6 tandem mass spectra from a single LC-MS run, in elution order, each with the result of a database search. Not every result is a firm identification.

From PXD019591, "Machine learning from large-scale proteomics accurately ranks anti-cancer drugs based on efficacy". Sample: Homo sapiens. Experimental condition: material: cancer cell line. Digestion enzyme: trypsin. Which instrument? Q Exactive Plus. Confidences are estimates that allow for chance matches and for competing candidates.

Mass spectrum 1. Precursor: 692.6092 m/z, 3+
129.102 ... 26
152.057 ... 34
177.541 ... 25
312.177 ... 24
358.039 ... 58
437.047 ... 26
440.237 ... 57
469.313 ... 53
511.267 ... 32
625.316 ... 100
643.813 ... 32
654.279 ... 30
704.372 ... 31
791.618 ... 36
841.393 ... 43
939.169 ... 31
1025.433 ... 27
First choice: GNKHDDGTQS[Phospho]DSENAGAHR, probability 0.65; else GNKHDDGT[Phospho]QSDSENAGAHR, probability 0.20
The doubt is over which residue is modified.
Source protein: Centrosomal protein of 170 kDa (CEP170, Q5SW79)
Protein positions: 370-388
Species: Homo sapiens
Neutral mass: 2074.806 Da
Identified fragments (top candidate):
312.177  y2+
440.237  y4+
511.267  y5+
625.316  y6+
841.393  y8+
1025.433  y10-H3PO4+

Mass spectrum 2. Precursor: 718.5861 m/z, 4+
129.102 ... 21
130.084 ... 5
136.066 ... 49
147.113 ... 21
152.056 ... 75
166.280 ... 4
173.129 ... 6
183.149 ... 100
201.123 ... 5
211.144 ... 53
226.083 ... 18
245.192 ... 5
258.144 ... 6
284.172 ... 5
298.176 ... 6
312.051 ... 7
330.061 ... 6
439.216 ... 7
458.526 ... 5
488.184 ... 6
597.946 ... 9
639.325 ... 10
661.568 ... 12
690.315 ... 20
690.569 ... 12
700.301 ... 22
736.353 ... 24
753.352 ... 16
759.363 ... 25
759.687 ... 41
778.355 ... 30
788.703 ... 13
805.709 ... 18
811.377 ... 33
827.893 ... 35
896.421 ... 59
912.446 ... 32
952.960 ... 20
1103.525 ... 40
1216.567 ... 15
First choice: LPISS[Phospho]STSNLHVDREQDVITC[Carbamidomethyl]YEK, probability 0.20; else LPIS[Phospho]SSTSNLHVDREQDVITC[Carbamidomethyl]YEK, probability 0.20; else LPISSS[Phospho]TSNLHVDREQDVITC[Carbamidomethyl]YEK, probability 0.20; else LPISSSTS[Phospho]NLHVDREQDVITC[Carbamidomethyl]YEK, probability 0.10
The doubt is over which residue is modified.
Neutral mass: 2870.315 Da
Identified fragments (top candidate):
129.102  y1-H2O+
130.084  y1-NH3+
147.113  y1+
173.129  int IS-CO
183.149  a2+
201.123  int IS
211.144  b2+
258.144  y2-H2O+
298.176  int PIS
439.216  y3+
597.946  y14+++
690.315  y23++++
690.569  y23++++ iso1
700.301  y5+
736.353  y18+++
778.355  y12++
827.893  y13++
896.421  y14++
912.446  y7+
952.960  y15++

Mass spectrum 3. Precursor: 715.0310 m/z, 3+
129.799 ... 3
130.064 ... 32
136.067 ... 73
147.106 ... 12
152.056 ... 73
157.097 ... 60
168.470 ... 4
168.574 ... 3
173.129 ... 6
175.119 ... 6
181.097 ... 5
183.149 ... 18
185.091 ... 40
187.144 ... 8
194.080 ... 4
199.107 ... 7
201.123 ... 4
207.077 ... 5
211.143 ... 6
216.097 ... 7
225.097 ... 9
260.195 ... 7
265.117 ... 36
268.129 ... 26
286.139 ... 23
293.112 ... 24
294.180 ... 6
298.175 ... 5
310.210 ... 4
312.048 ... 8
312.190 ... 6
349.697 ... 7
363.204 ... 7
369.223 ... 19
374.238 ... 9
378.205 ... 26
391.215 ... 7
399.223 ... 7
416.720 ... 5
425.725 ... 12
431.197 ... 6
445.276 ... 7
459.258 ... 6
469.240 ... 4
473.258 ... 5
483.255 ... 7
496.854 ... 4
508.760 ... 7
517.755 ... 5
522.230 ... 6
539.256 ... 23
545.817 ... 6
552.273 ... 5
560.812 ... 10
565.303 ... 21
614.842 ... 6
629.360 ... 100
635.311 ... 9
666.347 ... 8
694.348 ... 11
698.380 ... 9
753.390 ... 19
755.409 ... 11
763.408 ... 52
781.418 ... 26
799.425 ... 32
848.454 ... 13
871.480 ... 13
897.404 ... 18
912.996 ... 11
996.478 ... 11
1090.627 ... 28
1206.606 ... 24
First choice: SPTLSQVHSPLVTS[Phospho]PSANLK, probability 0.95
Elemental formula: C90H152N25O33P
Error: -0.5 ppm
Source protein: B-cell CLL/lymphoma 9-like protein (BCL9L, Q86UU0)
Protein positions: 934-953
Species: Homo sapiens
Neutral mass: 2142.071 Da
Residues whose order the peaks leave open: S1-P2, S5-H8, P10-L11, T13-S14, P15-S16, L19-K20
Identified fragments:
157.097  a2+
185.091  b2+
260.195  y2+
268.129  b3-H2O+
286.139  b3+
294.180  int PTL-H2O
298.175  int SPL
310.210  int PLV
312.190  int PTL
349.697  y7-H3PO4++
374.238  y3+
399.223  b4+
416.720  b8-H2O++
425.725  b8++
445.276  y4+
469.240  b9++
483.255  int PSANL
508.760  b10-H2O++
565.303  b11-H2O++
614.842  b12-H2O++
629.360  y6+
698.380  y7-H3PO4+
799.425  y8-H3PO4+
897.404  y8+
996.478  y9+
1206.606  y11+

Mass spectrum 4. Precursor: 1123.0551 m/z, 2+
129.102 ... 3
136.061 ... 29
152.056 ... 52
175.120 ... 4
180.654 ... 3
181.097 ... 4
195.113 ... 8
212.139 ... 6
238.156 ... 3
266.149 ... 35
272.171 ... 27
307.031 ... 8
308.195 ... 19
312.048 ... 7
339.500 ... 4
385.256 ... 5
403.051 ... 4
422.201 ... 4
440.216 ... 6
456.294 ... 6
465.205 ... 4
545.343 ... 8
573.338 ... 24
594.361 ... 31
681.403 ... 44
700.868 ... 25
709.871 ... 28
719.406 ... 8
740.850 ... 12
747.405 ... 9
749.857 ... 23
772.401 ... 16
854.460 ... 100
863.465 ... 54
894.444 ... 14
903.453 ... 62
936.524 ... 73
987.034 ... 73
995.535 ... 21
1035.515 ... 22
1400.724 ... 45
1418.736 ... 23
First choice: SSPPAPPLPPGSGS[Phospho]PGTPQALPR, probability 0.80; else SSPPAPPLPPGS[Phospho]GSPGTPQALPR, probability 0.10
The doubt is over which residue is modified.
Source protein: SH3 domain-binding protein 1 (SH3BP1, Q9Y3L3)
Protein positions: 585-607
Species: Homo sapiens
Neutral mass: 2244.096 Da
Identified fragments (top candidate):
175.120  y1+
195.113  int PP
266.149  int PPA
272.171  y2+
308.195  int PPL
385.256  y3+
422.201  b5-H2O+
440.216  b5+
456.294  y4+
573.338  int PPAPPL
681.403  y6+
700.868  y15-H3PO4++
719.406  a8+
740.850  y15-H2O++
747.405  b8+
749.857  y15++
854.460  y18-H3PO4++
894.444  y18-H2O++
903.453  y18++
936.524  y9+
987.034  y21-H3PO4++
1400.724  y15-H3PO4+

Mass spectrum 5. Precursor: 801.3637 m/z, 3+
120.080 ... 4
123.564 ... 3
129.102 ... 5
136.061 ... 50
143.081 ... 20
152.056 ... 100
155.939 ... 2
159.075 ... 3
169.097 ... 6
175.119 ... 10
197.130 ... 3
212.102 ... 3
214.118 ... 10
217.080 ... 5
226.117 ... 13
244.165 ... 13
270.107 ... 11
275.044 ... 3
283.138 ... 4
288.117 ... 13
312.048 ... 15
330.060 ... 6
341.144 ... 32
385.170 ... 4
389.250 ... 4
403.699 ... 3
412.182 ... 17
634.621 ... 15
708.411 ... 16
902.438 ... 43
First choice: AAASEAPQDVTY[Phospho]AQLHS[Phospho]LTLR, probability 0.50; else AAASEAPQDVT[Phospho]YAQLHS[Phospho]LTLR, probability 0.35
The doubt is over which residue is modified.
Neutral mass: 2401.069 Da
Identified fragments (top candidate):
143.081  b2+
175.119  y1+
214.118  b3+
270.107  int ASE-H2O
283.138  b4-H2O+
288.117  int ASE
341.144  int PQD
385.170  int SEAP
389.250  y3+
403.699  y6++
412.182  b5-H2O+
708.411  y6-H3PO4+

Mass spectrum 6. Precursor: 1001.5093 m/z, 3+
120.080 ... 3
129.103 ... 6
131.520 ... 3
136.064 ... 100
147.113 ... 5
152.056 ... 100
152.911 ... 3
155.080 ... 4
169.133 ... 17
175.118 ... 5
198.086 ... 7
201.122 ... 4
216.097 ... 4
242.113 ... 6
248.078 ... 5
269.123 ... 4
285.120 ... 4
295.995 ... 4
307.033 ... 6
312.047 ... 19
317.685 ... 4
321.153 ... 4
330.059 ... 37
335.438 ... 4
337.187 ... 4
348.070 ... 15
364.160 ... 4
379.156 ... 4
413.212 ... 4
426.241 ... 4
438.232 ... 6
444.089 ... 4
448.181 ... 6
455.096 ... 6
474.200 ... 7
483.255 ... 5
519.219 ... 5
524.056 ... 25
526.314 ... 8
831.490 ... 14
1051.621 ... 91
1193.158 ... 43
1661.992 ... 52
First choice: not identified
Neutral mass: 3001.506 Da